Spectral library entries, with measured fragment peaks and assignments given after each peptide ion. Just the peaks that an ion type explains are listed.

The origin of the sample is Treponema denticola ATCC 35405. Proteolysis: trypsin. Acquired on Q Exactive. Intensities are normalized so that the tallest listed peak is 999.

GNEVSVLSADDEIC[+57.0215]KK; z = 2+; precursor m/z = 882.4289
129.102 (329) <y1-H2O+>
147.113 (135) <y1+>
155.045 (258) <b2-NH3+>
159.113 (44) <VS-CO internal>
169.098 (68) <VS-H2O internal>
172.072 (786) <b2+>
183.113 (85) <LS-H2O internal>
187.108 (144) <VS internal>
201.123 (135) <LS internal>
229.118 (86) <EV internal>
244.093 (163) <NE internal>
273.119 (86) <a3+>
274.122 (94) <IC[+57.0215] internal>
275.208 (146) <y2+>
284.088 (426) <b3-NH3+>
289.133 (362) <C[+57.0215]K internal>
301.114 (999) <b3+>
360.104 (87) <DDE internal>
383.157 (105) <b4-NH3+>
400.182 (118) <b4+>
435.239 (637) <y3+>
469.206 (177) <b5-H2O+>
470.193 (96) <b5-NH3+>
487.215 (107) <b5+>
548.323 (241) <y4+>
677.368 (190) <y5+>
792.394 (238) <y6+>
907.417 (178) <y7+>
978.452 (207) <y8+>
1065.486 (639) <y9+>
1178.573 (643) <y10+>
1277.643 (183) <y11+>
1364.674 (493) <y12+>
Confidence: 0.99

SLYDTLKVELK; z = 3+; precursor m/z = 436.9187
129.102 (446) <y1-H2O+>
130.086 (180) <y1-NH3+>
136.076 (651) <Imm-Y>
147.113 (233) <y1+>
173.129 (999) <a2+>
187.144 (95) <TL-CO internal>
197.129 (23) <TL-H2O internal>
201.123 (196) <b2+>
215.139 (56) <TL internal>
217.081 (39) <DT internal>
229.118 (63) <VE internal>
242.186 (65) <y2-H2O+>
251.102 (81) <YD-CO internal>
260.197 (155) <y2+>
279.097 (141) <YD internal>
342.203 (25) <VEL internal>
357.214 (47) <KVE internal>
362.135 (56) <YDT-H2O internal>
371.229 (70) <y3-H2O+>
380.145 (63) <YDT internal>
389.240 (32) <y3+>
415.771 (28) <y7++>
442.301 (48) <TLKV internal>
470.297 (48) <y4-H2O+>
488.310 (89) <y4+>
616.402 (113) <y5+>
729.486 (47) <y6+>
830.536 (53) <y7+>
945.567 (42) <y8+>
Confidence: 0.99

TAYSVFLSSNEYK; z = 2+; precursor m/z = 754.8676
120.081 (208) <Imm-F>
129.102 (279) <y1-H2O+>
130.086 (100) <y1-NH3+>
136.076 (999) <Imm-Y>
145.097 (328) <a2+>
147.113 (163) <y1+>
173.092 (302) <b2+>
183.113 (44) <LS-H2O internal>
187.108 (52) <SV internal>
201.124 (67) <LS internal>
202.082 (105) <SN internal>
223.108 (68) <YS-CO internal>
233.092 (95) <YS-H2O internal>
233.165 (65) <FL-CO internal>
244.093 (76) <NE internal>
247.144 (43) <VF internal>
251.103 (102) <YS internal>
261.160 (73) <FL internal>
310.177 (161) <y2+>
331.124 (52) <SNE internal>
334.176 (62) <SVF internal>
336.155 (69) <b3+>
405.177 (124) <b4-H2O+>
418.156 (96) <SSNE internal>
421.208 (77) <y3-H2O+>
504.243 (43) <b5-H2O+>
553.265 (68) <y4+>
640.293 (93) <y5+>
727.325 (241) <y6+>
840.409 (121) <y7+>
987.479 (203) <y8+>
1173.583 (68) <y10+>
Confidence: 0.99